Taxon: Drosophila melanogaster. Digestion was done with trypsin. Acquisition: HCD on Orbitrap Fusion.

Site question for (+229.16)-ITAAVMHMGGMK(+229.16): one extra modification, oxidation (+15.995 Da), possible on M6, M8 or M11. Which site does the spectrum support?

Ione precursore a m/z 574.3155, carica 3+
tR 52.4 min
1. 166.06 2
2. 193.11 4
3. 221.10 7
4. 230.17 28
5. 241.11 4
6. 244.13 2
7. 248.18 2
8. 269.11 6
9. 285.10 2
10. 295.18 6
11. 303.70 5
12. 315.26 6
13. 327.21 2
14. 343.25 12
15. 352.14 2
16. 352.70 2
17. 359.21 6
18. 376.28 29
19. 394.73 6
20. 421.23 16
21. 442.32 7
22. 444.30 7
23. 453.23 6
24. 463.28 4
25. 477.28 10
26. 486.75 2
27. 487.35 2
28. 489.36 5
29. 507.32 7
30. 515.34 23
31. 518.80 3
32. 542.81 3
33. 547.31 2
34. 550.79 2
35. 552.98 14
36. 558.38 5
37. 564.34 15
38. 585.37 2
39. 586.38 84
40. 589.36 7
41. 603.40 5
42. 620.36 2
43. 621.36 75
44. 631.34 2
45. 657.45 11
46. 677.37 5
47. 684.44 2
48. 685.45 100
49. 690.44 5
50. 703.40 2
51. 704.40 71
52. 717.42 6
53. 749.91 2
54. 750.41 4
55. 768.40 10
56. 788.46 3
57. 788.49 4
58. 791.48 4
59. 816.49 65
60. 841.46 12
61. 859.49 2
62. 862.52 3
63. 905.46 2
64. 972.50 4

The modification sits at M8, so the peptide is (+229.16)-ITAAVMHM(+15.99)GGMK(+229.16). Ion(s) b7^2 at 477.28, y5 at 768.40 and b6 at 816.49: match for M8, no match for M6. The fragment evidence, y2 at 507.32, y3 at 564.34 and y4 at 621.36, agrees with M8 but not with M11.

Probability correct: 0.99
Fragment ions:
cleaved tag: 230.17
int MH-28: 241.11
int TAA: 244.13
int MH: 269.11
int HM(+15.99): 285.10
a1: 315.26
b1: 343.25
y1: 376.28
y6-64^2: 421.23
b2: 444.30
y6^2: 453.23
b7^2: 477.28
a3: 487.35
y2: 507.32
b3: 515.34
y3-17: 547.31
b8^2: 550.79
p-64^3: 552.98
a4: 558.38
y3: 564.34
b4: 586.38
y4: 621.36
a5: 657.45
b5: 685.45
y5-64: 704.40
y5: 768.40
a6: 788.49
b6: 816.49
y6-64: 841.46
y6: 905.46
y7-64: 972.50
Likely also present: (+229.16)-IVM(+15.99)QAAATSNLK(+229.16) [z=3] - b2 442.32, y2 489.36, b3 589.36, y3 603.40, y4 690.44, b4 717.42, b5 788.46, y5 791.48, b6 859.49, y6 862.52